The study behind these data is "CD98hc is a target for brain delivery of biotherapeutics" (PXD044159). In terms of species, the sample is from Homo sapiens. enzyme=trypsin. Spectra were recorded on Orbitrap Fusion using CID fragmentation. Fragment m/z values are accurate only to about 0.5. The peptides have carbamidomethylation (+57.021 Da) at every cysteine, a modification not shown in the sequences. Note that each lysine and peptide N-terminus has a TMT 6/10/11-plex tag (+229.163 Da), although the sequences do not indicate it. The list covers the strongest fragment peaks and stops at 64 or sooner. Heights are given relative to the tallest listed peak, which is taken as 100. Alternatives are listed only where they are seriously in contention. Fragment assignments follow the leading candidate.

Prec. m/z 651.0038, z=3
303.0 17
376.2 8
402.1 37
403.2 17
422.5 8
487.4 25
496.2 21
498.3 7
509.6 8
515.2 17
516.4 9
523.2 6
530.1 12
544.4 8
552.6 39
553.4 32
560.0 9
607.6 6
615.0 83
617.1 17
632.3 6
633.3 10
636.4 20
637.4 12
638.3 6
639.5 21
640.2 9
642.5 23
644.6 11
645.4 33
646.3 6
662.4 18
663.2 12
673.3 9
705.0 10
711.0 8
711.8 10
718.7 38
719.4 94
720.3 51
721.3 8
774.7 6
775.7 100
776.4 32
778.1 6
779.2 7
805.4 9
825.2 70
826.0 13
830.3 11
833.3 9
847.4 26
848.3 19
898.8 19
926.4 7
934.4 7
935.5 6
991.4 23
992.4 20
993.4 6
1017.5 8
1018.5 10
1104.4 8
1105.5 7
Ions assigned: [(303.0, "y2"), (402.1, "y3"), (515.2, "y4"), (662.4, "y5"), (719.4, "y6"), (847.4, "y7"), (1017.5, "y9"), (560.0, "y10++"), (640.2, "y11++"), (673.3, "b4"), (833.3, "b5"), (934.4, "b6"), (991.4, "b7"), (496.2, "b7++"), (1104.4, "b8"), (552.6, "b8++"), (645.4, "b10++"), (718.7, "b11++"), (775.7, "b12++"), (825.2, "b13++"), (830.3, "y7-NH3"), (487.4, "b7-H2O++"), (636.4, "b10-H2O++"), (720.3, "y6 isotope"), (1105.5, "b8 isotope")]
Leading candidate: LSDQCTGLQGFLVFH 0.99
Theoretical neutral mass: 1949.9872 Da; Share of listed intensity explained: 57%; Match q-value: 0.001; Observed mass: 1949.990 Da; Order not fixed by the main ion series: L1-Q4, F14-H15